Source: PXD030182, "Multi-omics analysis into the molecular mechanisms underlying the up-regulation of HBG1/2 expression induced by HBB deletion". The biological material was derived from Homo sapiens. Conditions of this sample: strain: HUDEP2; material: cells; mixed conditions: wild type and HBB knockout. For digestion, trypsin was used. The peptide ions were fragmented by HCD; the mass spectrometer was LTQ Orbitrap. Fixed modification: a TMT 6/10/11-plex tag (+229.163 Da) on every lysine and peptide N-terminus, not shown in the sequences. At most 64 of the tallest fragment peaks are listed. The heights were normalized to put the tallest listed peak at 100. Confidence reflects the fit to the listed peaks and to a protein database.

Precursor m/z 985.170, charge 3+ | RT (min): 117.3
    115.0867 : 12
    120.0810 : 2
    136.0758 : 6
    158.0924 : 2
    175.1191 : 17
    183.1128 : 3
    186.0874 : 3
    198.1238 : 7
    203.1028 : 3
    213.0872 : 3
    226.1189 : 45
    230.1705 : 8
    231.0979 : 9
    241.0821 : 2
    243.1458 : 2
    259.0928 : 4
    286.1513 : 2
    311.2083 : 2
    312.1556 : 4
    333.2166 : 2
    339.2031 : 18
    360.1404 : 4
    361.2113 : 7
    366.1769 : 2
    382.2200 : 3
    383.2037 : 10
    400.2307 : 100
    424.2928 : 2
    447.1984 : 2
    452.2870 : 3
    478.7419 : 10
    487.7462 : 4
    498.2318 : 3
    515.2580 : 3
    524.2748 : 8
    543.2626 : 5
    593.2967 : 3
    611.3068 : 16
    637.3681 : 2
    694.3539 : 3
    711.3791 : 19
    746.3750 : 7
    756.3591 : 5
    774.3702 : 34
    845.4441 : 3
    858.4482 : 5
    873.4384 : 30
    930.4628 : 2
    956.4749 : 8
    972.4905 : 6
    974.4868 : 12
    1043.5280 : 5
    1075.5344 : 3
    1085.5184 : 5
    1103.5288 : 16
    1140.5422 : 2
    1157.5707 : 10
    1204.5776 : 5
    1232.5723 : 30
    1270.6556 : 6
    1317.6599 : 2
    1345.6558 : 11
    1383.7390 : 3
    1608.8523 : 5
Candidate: MYSYVTEELPQLINANFPVDPQR 0.99
PTMs: only the fixed ones | Theoretical neutral mass: 2952.4894 Da | Intensity explained: 92% | Organism: Homo sapiens
Fragment annotation:
175.1191  y1
400.2307  y3
515.2580  y4
711.3791  y6
858.4482  y7
972.4905  y8
1043.5280  y9
1157.5707  y10
1270.6556  y11
1383.7390  y12
1608.8523  y14
361.2113  b1
524.2748  b2
611.3068  b3
774.3702  b4
873.4384  b5
974.4868  b6
1103.5288  b7
1232.5723  b8
1345.6558  b9
158.0924  y1-NH3
286.1513  y2-NH3
382.2200  y3-H2O
383.2037  y3-NH3
498.2318  y4-NH3
694.3539  y6-NH3
1140.5422  y10-NH3
593.2967  b3-H2O
756.3591  b4-H2O
956.4749  b6-H2O
1085.5184  b7-H2O
333.2166  a1
746.3750  a4
845.4441  a5
1075.5344  a7
1204.5776  a8
1317.6599  a9
186.0874  NA internal
198.1238  PQ-CO internal
203.1028  TE-CO internal
213.0872  DP internal
226.1189  PQ internal
231.0979  TE internal
241.0821  EE-H2O internal
259.0928  EE internal
312.1556  PVD internal
339.2031  LPQ internal
360.1404  TEE internal
447.1984  NANF internal
452.2870  LPQL internal
637.3681  PQLINA internal
120.0810  imm(F)
136.0758  imm(Y)
230.1705  tag ion